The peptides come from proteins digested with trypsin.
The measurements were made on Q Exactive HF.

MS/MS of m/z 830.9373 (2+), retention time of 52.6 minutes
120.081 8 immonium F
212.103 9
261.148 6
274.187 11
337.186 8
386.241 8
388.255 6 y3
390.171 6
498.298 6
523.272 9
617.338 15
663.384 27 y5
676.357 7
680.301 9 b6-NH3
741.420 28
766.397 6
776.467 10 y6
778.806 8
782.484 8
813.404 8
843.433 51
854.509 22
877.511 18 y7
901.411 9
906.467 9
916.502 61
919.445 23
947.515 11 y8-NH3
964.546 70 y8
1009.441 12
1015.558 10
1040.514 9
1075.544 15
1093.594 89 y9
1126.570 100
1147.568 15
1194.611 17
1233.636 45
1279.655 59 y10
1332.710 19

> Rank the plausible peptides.
LGPNWESTLFQQLK, secure

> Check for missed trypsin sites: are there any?
No, none.

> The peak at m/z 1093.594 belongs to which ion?
m/z 1093.594 is due to y9, that is, the last 9 residues (ESTLFQQLK), charge 1+.

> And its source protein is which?
H15 domain-containing protein (PPAR00522_LOCUS9356, A0A7S0UVC3, Polytomella parva), residues 54 to 67.

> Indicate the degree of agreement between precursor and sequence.
The deviation from the calculated m/z of 830.9383 is -1.2 ppm.